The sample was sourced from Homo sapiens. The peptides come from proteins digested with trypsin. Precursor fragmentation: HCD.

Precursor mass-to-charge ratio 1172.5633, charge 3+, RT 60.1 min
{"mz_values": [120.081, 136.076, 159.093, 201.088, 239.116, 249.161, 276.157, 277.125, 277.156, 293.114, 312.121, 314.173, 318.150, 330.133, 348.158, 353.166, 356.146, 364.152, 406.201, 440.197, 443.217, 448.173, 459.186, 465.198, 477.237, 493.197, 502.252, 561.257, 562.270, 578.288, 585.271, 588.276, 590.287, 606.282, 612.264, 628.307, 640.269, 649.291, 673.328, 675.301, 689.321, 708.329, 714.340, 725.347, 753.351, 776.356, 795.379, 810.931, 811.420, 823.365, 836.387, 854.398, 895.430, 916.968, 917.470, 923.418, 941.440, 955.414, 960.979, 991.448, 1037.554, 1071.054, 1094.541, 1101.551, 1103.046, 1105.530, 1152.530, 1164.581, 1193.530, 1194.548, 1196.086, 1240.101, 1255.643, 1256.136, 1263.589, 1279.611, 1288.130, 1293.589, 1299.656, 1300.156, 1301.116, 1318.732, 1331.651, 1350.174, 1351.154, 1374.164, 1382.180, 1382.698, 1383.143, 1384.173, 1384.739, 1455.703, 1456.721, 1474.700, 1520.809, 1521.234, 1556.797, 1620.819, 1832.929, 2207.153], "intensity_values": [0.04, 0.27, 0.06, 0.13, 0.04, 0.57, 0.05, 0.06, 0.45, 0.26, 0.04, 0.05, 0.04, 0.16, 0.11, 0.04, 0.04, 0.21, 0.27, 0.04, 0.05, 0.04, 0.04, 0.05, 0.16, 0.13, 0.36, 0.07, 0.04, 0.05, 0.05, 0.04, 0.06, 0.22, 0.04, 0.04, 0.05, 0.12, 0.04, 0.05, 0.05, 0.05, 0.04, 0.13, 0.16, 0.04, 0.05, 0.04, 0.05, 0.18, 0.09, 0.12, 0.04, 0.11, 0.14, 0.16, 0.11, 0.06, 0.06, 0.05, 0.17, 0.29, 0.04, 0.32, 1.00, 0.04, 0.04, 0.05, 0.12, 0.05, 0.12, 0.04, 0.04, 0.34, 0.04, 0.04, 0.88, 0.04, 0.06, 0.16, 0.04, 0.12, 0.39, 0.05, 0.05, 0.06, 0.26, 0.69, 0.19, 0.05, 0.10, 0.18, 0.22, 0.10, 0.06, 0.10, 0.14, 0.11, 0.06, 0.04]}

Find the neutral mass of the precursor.
Multiplying (m/z − 1.00728) by 3 gives a neutral mass of 3514.668 Da.

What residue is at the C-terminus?
The residue is lysine (K).

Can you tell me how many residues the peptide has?
Length: 31 residues.

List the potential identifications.
LYEAEFTSPSWPSTSPDTHPALPLLEM(+15.99)PEEK 99%

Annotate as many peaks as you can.
120.081 (immonium F) | 136.076 (immonium Y) | 159.093 (immonium W) | 201.088 (int. EA) | 239.116 (int. TH) | 249.161 (a2) | 276.157 (y2) | 277.156 (b2) | 293.114 (int. YE) | 312.121 (int. EAE-H2O) | 330.133 (int. EAE) | 348.158 (int. AEF) | 356.146 (int. PEE) | 364.152 (int. YEA) | 406.201 (b3) | 465.198 (int. EFTS) | 477.237 (b4) | 493.197 (int. YEAE) | 502.252 (y4) | 578.288 (a5) | 588.276 (b5-H2O) | 606.282 (b5) | 649.291 (y5) | 714.340 (y6-CH4SO) | 753.351 (b6) | 810.931 (y14++) | 836.387 (b7-H2O) | 854.398 (b7) | 916.968 (y16++) | 917.470 (y16++ isotope) | 923.418 (b8-H2O) | 941.440 (b8) | 1037.554 (y9-CH4SO) | 1071.054 (y20-CH4SO++) | 1094.541 (y20-NH3++) | 1101.551 (y9) | 1103.046 (y20++) | 1196.086 (y21++) | 1256.136 (y23-CH4SO++) | 1279.611 (y23-NH3++) | 1288.130 (y23++) | 1293.589 (b11-H2O) | 1299.656 (y24-CH4SO++) | 1300.156 (y24-CH4SO++ isotope) | 1318.732 (y12-CH4SO) | 1331.651 (y24++) | 1350.174 (y25-CH4SO++) | 1382.180 (y25++) | 1455.703 (y26++) | 1620.819 (y14) | 1832.929 (y16)

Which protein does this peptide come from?
Urea transporter 2 (SLC14A2, Q15849), residues 20 to 50.

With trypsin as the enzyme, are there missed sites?
None.

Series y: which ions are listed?
y2, y4, y5, y9, y14, y16, y20, y21, y23, y24, y25 and y26.

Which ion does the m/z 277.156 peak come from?
The signal at m/z 277.156 is annotated b2: the first 2 residues (LY), charge 1+.